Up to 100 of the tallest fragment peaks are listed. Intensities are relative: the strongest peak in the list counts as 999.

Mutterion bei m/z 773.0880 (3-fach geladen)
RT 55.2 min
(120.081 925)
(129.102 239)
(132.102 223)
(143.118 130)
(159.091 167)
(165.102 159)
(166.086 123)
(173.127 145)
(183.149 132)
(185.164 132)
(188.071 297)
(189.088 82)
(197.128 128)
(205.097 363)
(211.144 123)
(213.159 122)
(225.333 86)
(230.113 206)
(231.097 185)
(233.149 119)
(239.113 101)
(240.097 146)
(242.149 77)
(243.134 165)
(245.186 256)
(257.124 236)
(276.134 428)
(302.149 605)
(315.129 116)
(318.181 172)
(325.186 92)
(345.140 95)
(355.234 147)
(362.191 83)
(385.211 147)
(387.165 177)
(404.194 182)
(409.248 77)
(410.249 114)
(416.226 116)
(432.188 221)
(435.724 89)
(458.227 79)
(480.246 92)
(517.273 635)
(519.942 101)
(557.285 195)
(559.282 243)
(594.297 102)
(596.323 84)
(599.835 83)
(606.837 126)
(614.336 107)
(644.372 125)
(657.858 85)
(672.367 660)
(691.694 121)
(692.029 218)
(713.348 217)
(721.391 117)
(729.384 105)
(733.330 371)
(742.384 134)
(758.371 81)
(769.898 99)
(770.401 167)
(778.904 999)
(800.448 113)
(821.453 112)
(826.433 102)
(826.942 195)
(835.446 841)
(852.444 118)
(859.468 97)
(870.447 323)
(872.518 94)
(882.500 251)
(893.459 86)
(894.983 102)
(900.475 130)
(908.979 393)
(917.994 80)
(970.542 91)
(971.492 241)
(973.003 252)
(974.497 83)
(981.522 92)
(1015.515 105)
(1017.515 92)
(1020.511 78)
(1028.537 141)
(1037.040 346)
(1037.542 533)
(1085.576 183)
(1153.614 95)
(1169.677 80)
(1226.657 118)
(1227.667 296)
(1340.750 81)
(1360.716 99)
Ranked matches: {"GRTTTPQQTKITQDIFQQLL": 0.99}
Molecular formula: C101H169N29O33; Precursor mass error: -0.7 ppm; Matched intensity: 40%; Cleavages seen: 13 of 19; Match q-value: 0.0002; Organism: Homo sapiens; Neutral mass: 2316.242 Da; Residues whose order the peaks leave open: G1-T4, P6-Q7, K10-I11, T12-Q13
Marked peaks: b14++ = 778.904 | Imm-F = 120.081 | b15++ = 835.446 | b5 = 517.273 | b18++ iso1 = 1037.542 | b16++ = 908.979 | b18++ = 1037.040 | b8 = 870.447 | y2 = 245.186 | b17++ = 973.003 | b9 = 971.492 | y1 = 132.102 | b15-H2O++ iso1 = 826.942 | int. FQQ = 404.194 | b14-H2O++ iso1 = 770.401 | y3-H2O = 355.234 | b7 = 742.384 | b16-NH3++ = 900.475 | b11++ = 606.837 | b13++ = 721.391 | b4 = 416.226 | b15-H2O++ = 826.433 | b14-H2O++ = 769.898 | int. TQD = 345.140 | b8++ = 435.724 | int. ITQD = 458.227

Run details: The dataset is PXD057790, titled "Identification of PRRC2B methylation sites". The analysed material came from Homo sapiens. Cleavage enzyme: chymotrypsin. MS/MS on Q Exactive, fragmentation by HCD.